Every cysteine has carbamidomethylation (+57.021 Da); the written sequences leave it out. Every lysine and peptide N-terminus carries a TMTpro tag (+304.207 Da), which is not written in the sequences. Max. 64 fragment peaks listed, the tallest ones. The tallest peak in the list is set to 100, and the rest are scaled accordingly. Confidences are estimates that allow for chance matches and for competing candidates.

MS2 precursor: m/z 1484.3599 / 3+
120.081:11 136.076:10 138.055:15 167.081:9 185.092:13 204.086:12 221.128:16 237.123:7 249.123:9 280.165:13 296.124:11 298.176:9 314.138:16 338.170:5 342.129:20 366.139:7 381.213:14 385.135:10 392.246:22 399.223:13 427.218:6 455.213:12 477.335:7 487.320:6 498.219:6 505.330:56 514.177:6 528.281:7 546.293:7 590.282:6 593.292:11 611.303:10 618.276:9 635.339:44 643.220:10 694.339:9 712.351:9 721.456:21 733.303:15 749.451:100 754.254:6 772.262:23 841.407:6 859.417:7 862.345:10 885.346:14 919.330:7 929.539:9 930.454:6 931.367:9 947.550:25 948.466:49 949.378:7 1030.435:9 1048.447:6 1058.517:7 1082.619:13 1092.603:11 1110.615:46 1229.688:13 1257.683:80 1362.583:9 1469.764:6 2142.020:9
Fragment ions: y2 +FA = 237.123 | y3 +T = 338.170 | y6 +PSI = 635.339 | y9 +PSE = 948.466 | b1 +S = 392.246 | b2 +L = 505.330 | b4 +PF = 749.451 | b6 +PT = 947.550 | b7 +Y = 1110.615 | b8 +F = 1257.683 | b10 +PD = 1469.764 | b16 = 2142.020 | y9-H2O = 930.454 | y10-H2O = 1058.517 | b2-H2O = 487.320 | b6-H2O = 929.539 | b7-H2O = 1092.603 | a2 = 477.335 | a4 = 721.456 | a7 = 1082.619 | a8 = 1229.688 | internal PS-H2O = 167.081 | internal PS = 185.092 | internal TF-CO = 221.128 | internal TF = 249.123 | internal PSI-H2O = 280.165 | internal PSI = 298.176 | internal PED = 342.129 | internal PDGD = 385.135 | internal PSIT = 399.223 | internal EPSI = 427.218 | internal LPED = 455.213 | internal PSEPS = 498.219 | internal PDGDE = 514.177 | internal PSITF = 546.293 | internal PSEPSI = 611.303 | internal PEDLY = 618.276 | internal PDGDEE = 643.220 | internal PEDLYD = 733.303 | Imm-F = 120.081 | Imm-Y = 136.076
Top candidate: SLPFPTYFPDGDEEELPEDLYDESVWQPSEPSITFA
Confidence: 90%
Modified residues: only the fixed ones
Monoisotopic mass: 4450.0541 Da
Mass error: +0.8 ppm
Cleavages seen: 12 of 35
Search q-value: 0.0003
Protein: Large ribosomal subunit protein uL3m (Mrpl3, A6I2M4)
Organism: Rattus norvegicus
Residues whose order the peaks leave open: P3-F4, P5-T6, P9-D10, G11-L16, P17-Q27, P28-E30, P31-I33, F35-A36

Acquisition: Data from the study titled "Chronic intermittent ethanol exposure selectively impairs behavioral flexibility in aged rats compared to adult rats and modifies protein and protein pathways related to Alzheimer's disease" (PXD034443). Sample source (organism): Rattus norvegicus. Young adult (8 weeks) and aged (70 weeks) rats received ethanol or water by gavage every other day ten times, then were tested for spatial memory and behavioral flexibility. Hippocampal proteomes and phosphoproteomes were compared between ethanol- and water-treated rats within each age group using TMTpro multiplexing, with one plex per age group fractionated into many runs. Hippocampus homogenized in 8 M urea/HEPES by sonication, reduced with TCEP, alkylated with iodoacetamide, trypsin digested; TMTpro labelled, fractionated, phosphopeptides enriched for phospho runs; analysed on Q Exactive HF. Sample details: material: hippocampus; time: young adult (8 weeks old at start); tmt mix: ethanol gavage and water gavage rats; fraction: 17. Enzyme used for proteolysis: trypsin. Acquisition instrument: Q Exactive HF.